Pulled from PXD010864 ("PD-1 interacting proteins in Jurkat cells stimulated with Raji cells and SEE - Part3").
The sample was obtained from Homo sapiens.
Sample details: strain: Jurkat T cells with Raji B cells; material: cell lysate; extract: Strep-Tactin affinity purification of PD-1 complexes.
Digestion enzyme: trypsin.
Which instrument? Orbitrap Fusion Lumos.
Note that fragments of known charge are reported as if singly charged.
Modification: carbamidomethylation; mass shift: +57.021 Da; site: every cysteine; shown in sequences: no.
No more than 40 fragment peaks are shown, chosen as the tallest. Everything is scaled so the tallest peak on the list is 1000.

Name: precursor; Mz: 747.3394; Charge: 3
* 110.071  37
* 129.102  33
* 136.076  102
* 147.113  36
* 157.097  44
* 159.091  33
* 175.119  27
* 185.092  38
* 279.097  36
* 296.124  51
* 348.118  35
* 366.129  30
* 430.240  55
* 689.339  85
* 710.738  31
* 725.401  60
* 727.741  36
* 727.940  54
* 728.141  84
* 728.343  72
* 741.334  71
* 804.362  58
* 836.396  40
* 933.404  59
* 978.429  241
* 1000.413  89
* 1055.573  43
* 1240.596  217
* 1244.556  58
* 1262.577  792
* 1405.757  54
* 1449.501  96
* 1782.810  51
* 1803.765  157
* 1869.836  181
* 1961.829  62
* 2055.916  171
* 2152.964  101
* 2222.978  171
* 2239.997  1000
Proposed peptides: {"SPWSNKYDPPLEDGAMPSAR and a sodium ion in place of a proton (+21.982 Da), position not fixed by the fragments": "high"}
Protein's organism: Homo sapiens
Observed mass: 2238.996 Da
What each peak is:
136.076 imm Y
157.097 a2+
159.091 imm W
175.119 y1+
185.092 b2+
430.240 y4+
689.339 y7+
741.334 precursor-H2O+++
804.362 y8+
933.404 y9+
1000.413 b8+
1240.596 y12+
1782.810 y16+
1869.836 y17+
2055.916 y18+
2152.964 y19+
2239.997 precursor+